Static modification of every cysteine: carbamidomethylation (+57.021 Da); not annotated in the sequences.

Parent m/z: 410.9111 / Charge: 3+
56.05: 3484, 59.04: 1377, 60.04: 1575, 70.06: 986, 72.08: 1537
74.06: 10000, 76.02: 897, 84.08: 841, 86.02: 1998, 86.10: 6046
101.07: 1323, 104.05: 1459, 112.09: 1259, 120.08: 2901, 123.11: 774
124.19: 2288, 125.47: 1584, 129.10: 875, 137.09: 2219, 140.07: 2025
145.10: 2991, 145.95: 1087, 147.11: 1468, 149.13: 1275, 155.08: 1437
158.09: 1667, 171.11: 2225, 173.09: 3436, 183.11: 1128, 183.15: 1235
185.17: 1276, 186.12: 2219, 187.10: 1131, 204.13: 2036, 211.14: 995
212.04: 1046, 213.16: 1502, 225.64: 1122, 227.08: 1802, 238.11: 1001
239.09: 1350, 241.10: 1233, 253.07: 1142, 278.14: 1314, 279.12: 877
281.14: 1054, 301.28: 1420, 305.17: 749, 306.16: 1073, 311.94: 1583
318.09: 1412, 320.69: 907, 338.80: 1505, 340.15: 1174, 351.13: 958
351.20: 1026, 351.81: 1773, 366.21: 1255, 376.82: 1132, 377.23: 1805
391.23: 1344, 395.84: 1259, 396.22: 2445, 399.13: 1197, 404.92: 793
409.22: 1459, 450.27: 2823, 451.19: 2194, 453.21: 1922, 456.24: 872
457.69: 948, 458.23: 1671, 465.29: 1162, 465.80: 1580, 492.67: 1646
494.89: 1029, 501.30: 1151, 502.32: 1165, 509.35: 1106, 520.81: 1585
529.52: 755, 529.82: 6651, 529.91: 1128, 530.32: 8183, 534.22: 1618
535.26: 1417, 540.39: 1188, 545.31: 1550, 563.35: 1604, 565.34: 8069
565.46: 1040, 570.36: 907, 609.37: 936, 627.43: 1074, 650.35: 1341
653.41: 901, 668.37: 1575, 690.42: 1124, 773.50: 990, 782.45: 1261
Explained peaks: y1^2 (74.06), y9^2 iso1 (530.32), y10^2 (565.34), y9^2 (529.82), immonium L/I (86.10), b2 (173.09), a2 (145.10), immonium F (120.08), y4 (450.27), y2 (204.13), b4 (458.23), y5 (563.35), y9-H2O^2 (520.81), b6 (668.37), immonium V (72.08), y1 (147.11), b2-H2O (155.08), b7^2 (391.23), b6-H2O (650.35), b5^2 (278.14), y8^2 (465.29), y4^2 (225.64), y3 (351.20), y7 (773.50), immonium P (70.06), internal PLIVF (570.36), y1-H2O (129.10), parent-H2O^3 (404.92)
Rank 1: TAERPLIVFGK (confident)
Modified residues: none
Theoretical neutral mass: 1229.7132 Da
Precursor error: -1.4 ppm
Intensity explained: 43%
Backbone bonds with an ion: 10 of 10
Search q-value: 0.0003
From protein: 2-hydroxyacyl-CoA lyase (L484_027106, W9S901)
Measured neutral mass: 1229.711 Da
Residues the ladder does not order: none

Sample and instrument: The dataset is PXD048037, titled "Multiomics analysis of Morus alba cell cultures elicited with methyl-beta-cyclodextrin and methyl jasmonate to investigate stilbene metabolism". This sample is of Morus alba origin. Recorded for this sample: material: suspension culture cells; extract: total protein, phenol extraction, tryptic digest. The digestion used trypsin. MS/MS on 6550 iFunnel Q-TOF LC/MS, fragmentation by CID.